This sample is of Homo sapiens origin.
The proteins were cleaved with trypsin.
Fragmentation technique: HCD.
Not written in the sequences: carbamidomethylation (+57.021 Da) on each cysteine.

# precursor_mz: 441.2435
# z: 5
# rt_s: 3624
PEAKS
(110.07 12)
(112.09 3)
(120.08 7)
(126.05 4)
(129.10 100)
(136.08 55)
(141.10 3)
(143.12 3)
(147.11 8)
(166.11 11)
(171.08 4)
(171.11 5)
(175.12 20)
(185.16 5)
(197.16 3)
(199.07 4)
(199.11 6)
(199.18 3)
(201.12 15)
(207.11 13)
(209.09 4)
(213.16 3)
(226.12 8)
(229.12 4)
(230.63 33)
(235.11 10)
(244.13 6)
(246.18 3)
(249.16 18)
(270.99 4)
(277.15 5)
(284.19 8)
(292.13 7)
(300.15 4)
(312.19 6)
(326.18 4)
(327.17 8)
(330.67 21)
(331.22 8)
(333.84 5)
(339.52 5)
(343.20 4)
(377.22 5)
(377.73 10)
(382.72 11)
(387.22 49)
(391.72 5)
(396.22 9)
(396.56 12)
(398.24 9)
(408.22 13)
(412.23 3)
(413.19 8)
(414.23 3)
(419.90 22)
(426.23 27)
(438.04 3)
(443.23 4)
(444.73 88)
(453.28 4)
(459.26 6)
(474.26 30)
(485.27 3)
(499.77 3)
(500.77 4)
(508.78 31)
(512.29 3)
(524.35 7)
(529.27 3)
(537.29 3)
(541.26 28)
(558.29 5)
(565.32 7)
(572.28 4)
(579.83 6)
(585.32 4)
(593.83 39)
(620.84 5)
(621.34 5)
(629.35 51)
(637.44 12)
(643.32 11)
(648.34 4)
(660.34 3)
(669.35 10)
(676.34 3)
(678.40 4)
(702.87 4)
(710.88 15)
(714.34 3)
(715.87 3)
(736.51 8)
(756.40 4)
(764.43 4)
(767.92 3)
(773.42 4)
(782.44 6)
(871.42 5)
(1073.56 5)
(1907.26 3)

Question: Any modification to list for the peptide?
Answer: Yes: cyclisation to pyroglutamate on the N-terminus.

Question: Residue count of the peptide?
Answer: Peptide length = 19 residues.

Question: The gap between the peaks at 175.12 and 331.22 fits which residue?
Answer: Observed difference: 156.10. Matching residue: arginine (R). Residue mass: 156.10.

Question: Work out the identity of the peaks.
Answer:
112.09,imm. R-NH3
136.08,imm. Y
143.12,int(GL-CO)
166.11,y2^2
171.08,a2
171.11,int(GL)
175.12,y1
199.07,b2
201.12,int(DL-CO)
207.11,int(YA-CO)
229.12,int(DL)
230.63,y3^2
235.11,int(YA)
244.13,int(DK)
249.16,int(LY-CO)
277.15,int(LY)
292.13,int(YAG)
300.15,int(DLA)
326.18,b6-H2O^2
327.17,b3
330.67,y5^2
331.22,y2
339.52,b9^3
343.20,int(KVD)
377.22,y9^3
382.72,b7-H2O^2
387.22,y6^2
391.72,b7^2
396.22,b11^3
396.56,b11^3 M+1
398.24,a4
408.22,b4-H2O
414.23,int(GLKD)
419.90,y11^3
426.23,b4
443.23,y3-NH3
444.73,y7^2
474.26,y12^3
499.77,b9-H2O^2
508.78,b9^2
537.29,b10^2
541.26,b5
565.32,y9^2
572.28,y4-NH3
585.32,b11-NH3^2
593.83,b11^2
620.84,y11-NH3^2
621.34,y11-NH3^2 M+1
629.35,y11^2
643.32,y5-NH3
660.34,y5
669.35,b6
710.88,y12^2
756.40,y6-NH3
764.43,b7-H2O
773.42,y6
782.44,b7
871.42,y7-NH3
1073.56,b10

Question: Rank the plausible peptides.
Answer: (-17.03)-QSKVDKLYAGLKDLAEERR, 99%

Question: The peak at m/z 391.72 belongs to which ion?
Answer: m/z 391.72 is identified as b7^2, representing the first 7 residues (QSKVDKL), charge 2+.

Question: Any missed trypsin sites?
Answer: Missed cleavages: 4; C-terminal to K3, K6, K12 and R18.

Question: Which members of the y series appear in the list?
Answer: y1, y2, y3, y5, y6, y7, y9, y11 and y12.

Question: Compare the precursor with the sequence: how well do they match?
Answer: We calculate m/z 441.2434, so the error is +0.3 ppm.